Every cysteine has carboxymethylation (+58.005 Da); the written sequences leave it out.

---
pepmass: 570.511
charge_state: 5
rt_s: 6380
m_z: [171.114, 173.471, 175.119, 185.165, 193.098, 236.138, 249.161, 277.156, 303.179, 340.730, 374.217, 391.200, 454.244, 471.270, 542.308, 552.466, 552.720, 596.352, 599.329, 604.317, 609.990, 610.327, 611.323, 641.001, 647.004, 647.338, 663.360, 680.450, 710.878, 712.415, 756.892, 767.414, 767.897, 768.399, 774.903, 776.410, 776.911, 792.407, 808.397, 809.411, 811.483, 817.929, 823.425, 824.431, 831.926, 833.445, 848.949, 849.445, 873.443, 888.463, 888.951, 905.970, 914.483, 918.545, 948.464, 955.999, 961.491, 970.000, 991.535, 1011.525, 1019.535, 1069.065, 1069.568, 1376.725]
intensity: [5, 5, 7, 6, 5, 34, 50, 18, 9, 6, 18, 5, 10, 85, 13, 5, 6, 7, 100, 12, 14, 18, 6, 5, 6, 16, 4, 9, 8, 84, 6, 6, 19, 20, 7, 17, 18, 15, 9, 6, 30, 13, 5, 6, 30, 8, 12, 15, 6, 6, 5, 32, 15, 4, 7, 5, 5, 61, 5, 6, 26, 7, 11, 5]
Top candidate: YLNSFSHVGTGIVHAINQVVLGAPAGAR
Probability: 99%
Modifications: none
Chemical formula: C128H202N38O36
Share of listed intensity explained: 67%
Bond coverage: 16 of 27
Neutral mass: 2847.519 Da
Residues the ladder does not order: Y1-L2, S4-V8, G9-H14, G26-A27
Identified fragments: GI internal (171.114) | y(1) (175.119) | y(5)(2+) (236.138) | a(2) (249.161) | b(2) (277.156) | y(3) (303.179) | y(4) (374.217) | b(3) (391.200) | y(5)-NH3 (454.244) | y(5) (471.270) | y(6) (542.308) | y(7) (599.329) | b(17)(3+) (604.317) | b(18)(3+) (647.004) | y(8) (712.415) | b(14)(2+) (756.892) | b(15)(2+) (792.407) | y(9) (811.483) | b(16)(2+) (848.949) | b(16)(2+) 13C (849.445) | b(17)(2+) (905.970) | b(8) (948.464) | b(18)-NH3(2+) (961.491) | b(18)(2+) (970.000) | b(19)(2+) (1019.535) | b(20)(2+) (1069.065) | b(20)(2+) 13C (1069.568)

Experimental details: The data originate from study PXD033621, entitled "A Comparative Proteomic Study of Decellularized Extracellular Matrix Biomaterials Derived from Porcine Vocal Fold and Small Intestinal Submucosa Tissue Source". The origin of the sample is Sus scrofa. Conditions of this sample: material: vocal fold; treatment: decellularized. The digesting enzyme was trypsin. These spectra were measured on Orbitrap Fusion.